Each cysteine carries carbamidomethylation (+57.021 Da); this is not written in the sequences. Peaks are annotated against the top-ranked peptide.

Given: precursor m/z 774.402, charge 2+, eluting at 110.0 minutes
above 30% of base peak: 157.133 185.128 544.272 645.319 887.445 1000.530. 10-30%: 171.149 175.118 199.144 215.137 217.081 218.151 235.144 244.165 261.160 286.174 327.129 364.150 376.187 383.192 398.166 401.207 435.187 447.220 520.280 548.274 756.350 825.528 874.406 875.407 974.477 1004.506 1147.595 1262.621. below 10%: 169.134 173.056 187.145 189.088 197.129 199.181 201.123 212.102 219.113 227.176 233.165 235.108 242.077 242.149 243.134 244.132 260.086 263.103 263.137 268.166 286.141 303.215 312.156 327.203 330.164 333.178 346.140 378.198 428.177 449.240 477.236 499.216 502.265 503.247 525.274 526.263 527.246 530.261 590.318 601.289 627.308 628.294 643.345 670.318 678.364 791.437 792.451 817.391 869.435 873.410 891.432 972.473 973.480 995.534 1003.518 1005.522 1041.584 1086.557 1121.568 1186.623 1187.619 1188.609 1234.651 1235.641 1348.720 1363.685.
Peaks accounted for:
mz,ion
157.133,a2
185.128,b2
187.145,LT-CO internal
189.088,TD-CO internal
197.129,LT-H2O internal
199.181,LL-CO internal
201.123,y2-NH3
212.102,PN internal
215.137,LT internal
217.081,TD internal
218.151,y2
227.176,LL internal
233.165,FL-CO internal
235.108,DF-CO internal
243.134,LE internal
261.160,FL internal
263.103,DF internal
268.166,b3-H2O
286.174,b3
312.156,LTD-H2O internal
327.129,PND internal
330.164,LTD internal
333.178,y3
346.140,TDF-H2O internal
364.150,TDF internal
376.187,DFL internal
383.192,b4-H2O
398.166,PNDA internal
401.207,b4
428.177,TPND internal
447.220,y4
477.236,LTDF internal
526.263,y5-H2O
527.246,y5-NH3
530.261,b5-H2O
544.272,y5
548.274,b5
627.308,y6-H2O
628.294,y6-NH3
643.345,b6-H2O
645.319,y6
756.350,y7-H2O
869.435,y8-H2O
887.445,y8
1000.530,y9
1147.595,y10
1262.621,y11
1363.685,y12
Candidate sequences:
- ALTDFLLETPNDAK (0.99)
Modifications: none; Formula: C69H110N16O24; Theoretical neutral mass: 1546.7879 Da; Share of listed intensity explained: 65%; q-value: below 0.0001; Protein match: DNA gyrase subunit B (gyrB, Q1LSI7); Neutral mass: 1546.789 Da
Apparently also in the isolation window: GDSVTLVGFGSFSSGK/2 at m/z 772.88, with b2 173.056, b3 260.086, y4 378.198, y9 873.410, y10 972.473

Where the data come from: The sample originates from Cupriavidus metallidurans CH34. Digestion enzyme: trypsin. The spectra come from Orbitrap Exploris 480, and fragmentation was by HCD.